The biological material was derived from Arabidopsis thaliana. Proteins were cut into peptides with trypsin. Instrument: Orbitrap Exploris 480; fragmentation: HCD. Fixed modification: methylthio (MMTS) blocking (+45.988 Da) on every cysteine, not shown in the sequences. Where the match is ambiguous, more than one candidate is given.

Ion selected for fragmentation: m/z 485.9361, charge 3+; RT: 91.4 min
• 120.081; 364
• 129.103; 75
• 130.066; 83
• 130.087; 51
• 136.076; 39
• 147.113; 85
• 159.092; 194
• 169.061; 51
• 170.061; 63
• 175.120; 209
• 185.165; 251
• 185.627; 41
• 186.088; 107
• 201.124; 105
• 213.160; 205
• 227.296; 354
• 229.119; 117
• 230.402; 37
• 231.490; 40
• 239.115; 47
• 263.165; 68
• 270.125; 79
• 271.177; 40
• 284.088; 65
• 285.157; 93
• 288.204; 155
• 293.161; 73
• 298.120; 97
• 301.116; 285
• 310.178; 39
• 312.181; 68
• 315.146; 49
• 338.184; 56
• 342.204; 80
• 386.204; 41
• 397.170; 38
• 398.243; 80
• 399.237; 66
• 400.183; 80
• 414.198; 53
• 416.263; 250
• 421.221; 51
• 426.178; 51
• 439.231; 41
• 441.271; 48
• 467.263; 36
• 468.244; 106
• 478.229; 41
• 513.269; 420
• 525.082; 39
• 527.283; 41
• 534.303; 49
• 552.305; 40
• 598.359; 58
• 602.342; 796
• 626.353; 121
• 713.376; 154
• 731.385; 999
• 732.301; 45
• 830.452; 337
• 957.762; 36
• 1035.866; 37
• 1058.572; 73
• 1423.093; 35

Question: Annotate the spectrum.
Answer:
175.120 → y1
288.204 → y2
416.263 → y3
602.342 → y4
731.385 → y5
830.452 → y6
1058.572 → y8
213.160 → b2
398.243 → b4
513.269 → b5
626.353 → b6
271.177 → y2-NH3
399.237 → y3-NH3
293.161 → y4-NH3++
713.376 → y5-H2O
185.165 → a2
598.359 → a6
186.088 → internal-GQ
201.124 → internal-DL-CO
229.119 → internal-DL
285.157 → internal-VGQ
301.116 → internal-GQD
315.146 → internal-WQ
342.204 → internal-LVE
400.183 → internal-VGQD
414.198 → internal-GQDL
159.092 → immonium W

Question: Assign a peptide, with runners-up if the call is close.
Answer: IVGQDLVEWQIR (99%)

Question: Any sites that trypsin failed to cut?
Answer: No, none.

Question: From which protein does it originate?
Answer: Methylcrotonoyl-CoA carboxylase subunit alpha, mitochondrial (MCCA, Q42523), residues 340 to 351; it is shared, with other genes numbering 2.